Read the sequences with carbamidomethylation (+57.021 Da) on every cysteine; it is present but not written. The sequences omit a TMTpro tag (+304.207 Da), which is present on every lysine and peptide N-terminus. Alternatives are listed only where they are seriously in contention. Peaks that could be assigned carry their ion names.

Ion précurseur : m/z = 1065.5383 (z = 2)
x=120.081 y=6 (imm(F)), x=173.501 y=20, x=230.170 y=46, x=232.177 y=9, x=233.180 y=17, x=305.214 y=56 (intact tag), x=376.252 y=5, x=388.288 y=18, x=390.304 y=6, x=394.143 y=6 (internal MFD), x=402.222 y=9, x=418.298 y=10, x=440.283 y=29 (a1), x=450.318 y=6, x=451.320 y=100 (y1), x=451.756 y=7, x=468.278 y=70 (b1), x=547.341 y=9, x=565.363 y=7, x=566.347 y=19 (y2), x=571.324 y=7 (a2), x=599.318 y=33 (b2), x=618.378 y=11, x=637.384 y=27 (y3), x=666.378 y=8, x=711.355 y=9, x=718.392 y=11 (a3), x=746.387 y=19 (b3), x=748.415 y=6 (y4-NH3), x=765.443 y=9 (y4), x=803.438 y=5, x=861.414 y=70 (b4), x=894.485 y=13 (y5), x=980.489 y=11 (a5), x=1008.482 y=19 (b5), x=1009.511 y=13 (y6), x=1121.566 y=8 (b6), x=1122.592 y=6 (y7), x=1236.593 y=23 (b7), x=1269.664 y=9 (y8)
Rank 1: YMFDFLDEQADK (0.99)
Modifications: only the fixed ones
Chemical formula: C85[13C]14H146N16[15N]4O29S
Precursor error: -0.7 ppm
Share of listed intensity explained: 74%
Observed mass: 2129.062 Da
Stretches of unproven order: none

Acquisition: The material is from Rattus norvegicus. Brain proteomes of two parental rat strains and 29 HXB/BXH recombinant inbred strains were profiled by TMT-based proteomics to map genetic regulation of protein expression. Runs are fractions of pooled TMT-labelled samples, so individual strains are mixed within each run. Sample conditions: material: whole brain. Proteolysis: trypsin. Spectra were acquired by HCD fragmentation; the instrument was Orbitrap Fusion.